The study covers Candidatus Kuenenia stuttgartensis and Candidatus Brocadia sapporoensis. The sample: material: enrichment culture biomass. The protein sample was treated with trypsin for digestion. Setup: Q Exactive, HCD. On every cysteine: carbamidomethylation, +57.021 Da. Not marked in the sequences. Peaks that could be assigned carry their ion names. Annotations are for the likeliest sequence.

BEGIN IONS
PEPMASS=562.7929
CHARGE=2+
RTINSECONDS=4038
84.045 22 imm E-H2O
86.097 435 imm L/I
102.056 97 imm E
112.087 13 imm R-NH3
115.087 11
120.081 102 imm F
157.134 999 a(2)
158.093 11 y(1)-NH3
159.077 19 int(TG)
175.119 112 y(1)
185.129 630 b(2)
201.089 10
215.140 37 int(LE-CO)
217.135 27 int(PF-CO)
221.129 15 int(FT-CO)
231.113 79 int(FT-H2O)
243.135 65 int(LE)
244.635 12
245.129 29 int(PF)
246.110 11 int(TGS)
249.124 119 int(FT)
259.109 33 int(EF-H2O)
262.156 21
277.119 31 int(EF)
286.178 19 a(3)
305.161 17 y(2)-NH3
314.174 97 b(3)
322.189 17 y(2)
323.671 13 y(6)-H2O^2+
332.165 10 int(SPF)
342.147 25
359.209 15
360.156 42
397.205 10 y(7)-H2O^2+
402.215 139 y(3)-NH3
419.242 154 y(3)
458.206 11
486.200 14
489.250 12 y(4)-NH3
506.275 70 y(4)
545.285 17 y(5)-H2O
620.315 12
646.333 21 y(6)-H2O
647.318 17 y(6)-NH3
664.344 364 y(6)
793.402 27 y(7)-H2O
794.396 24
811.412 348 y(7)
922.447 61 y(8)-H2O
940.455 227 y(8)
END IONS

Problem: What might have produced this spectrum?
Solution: ALEFTGSPFR (very high)

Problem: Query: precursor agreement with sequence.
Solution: Calc. m/z 562.7904, error +4.5 ppm.

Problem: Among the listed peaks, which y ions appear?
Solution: y1, y2, y3, y4, y6, y7 and y8.

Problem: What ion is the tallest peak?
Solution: m/z 157.134 is assigned as a(2), that is, the first 2 residues (AL), charge 1+, minus CO.

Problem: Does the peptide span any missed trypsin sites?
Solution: None present.